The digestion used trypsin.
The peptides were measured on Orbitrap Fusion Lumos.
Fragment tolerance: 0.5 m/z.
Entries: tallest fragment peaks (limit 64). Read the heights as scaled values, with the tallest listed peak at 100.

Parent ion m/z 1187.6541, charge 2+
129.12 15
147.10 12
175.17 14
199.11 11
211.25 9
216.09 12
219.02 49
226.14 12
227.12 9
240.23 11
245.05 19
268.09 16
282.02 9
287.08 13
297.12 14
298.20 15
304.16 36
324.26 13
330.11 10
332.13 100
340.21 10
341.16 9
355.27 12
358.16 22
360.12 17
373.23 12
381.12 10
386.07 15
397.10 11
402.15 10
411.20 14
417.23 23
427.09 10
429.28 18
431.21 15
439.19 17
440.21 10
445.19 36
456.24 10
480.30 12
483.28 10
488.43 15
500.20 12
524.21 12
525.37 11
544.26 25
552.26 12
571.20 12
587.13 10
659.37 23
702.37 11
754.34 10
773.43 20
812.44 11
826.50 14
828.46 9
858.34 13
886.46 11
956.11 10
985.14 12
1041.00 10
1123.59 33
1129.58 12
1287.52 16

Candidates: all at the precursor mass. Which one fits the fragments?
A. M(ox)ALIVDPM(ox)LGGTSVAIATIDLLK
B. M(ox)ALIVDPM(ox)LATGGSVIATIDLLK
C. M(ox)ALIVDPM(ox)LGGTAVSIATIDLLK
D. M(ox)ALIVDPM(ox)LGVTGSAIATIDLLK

Candidate B. How many b and y ions match? 12 for A, 15 for B, 12 for C and 12 for D.

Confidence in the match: 99%
Fragment ions:
  129.12 y1-18
  147.10 y1
  219.02 b2
  304.16 a3
  332.13 b3
  355.27 y3-18
  373.23 y3
  417.23 a4
  445.19 b4
  544.26 b5
  659.37 b6
  702.37 y6
  773.43 y7
  886.46 y8
  1129.58 y11